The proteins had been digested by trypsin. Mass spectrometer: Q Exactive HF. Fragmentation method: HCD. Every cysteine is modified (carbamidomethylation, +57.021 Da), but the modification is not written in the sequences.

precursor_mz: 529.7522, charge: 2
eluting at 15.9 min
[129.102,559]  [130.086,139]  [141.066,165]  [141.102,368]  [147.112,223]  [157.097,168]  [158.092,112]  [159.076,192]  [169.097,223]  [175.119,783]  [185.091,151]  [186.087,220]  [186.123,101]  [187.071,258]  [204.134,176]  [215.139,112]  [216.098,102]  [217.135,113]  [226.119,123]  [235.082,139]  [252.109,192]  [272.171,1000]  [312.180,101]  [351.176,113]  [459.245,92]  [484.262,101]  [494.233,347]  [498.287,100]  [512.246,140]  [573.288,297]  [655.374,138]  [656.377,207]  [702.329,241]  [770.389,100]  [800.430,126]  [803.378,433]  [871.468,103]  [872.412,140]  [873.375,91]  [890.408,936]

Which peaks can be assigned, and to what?
y1 +R at 175.119; y2 +H at 312.180; y3 +F at 459.245; y4 +N at 573.288; y5 +E at 702.329; y6 +T at 803.378; y7 +S at 890.408; y8(2+) +P at 494.233; b2 +AP at 169.097; y1-NH3 at 158.092; y7-NH3 at 873.375; a2 at 141.102; internal PS-CO at 157.097; internal PS at 185.091

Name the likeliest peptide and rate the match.
APSTENFHR
Confidence: secure, 99%

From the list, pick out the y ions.
y1, y2, y3, y4, y5, y6, y7 and y8.

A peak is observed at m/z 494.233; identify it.
m/z 494.233 = y8(2+); the last 8 residues (PSTENFHR), charge 2+.

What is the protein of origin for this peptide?
Coiled-coil domain-containing protein 136 (Ccdc136, Q3TVA9), residues 748 to 756.

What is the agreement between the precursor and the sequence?
Calculation gives m/z 529.7543, hence an error of -4.0 ppm.